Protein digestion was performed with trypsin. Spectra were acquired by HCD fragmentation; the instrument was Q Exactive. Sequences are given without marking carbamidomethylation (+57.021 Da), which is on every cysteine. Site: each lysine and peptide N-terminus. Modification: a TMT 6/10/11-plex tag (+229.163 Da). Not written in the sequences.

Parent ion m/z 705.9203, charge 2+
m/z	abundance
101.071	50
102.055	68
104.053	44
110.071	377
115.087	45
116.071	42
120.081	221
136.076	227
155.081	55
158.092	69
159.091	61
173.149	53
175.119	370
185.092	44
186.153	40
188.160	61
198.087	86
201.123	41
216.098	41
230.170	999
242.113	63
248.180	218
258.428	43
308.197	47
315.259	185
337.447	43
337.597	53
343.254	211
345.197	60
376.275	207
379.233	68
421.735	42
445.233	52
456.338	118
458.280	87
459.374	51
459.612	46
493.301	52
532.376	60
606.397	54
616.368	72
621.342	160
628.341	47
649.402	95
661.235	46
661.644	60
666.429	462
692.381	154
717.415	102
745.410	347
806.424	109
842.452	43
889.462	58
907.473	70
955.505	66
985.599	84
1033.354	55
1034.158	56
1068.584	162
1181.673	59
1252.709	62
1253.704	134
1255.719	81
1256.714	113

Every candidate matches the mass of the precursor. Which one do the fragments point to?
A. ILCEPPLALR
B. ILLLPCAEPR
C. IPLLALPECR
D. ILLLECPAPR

Answer: A
Matched b and y fragment ions: 8 for A, 5 for B, 3 for C and 5 for D.

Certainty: confident, 99%
Fragment ions:
175.12,y1
666.43,y6
955.51,y8
1068.58,y9
343.25,b1
456.34,b2
616.37,b3
745.41,b4
158.09,y1-NH3
649.40,y6-NH3
315.26,a1
717.42,a4
308.20,internal-PPL
379.23,internal-PPLA
102.06,immonium E
230.17,cleaved tag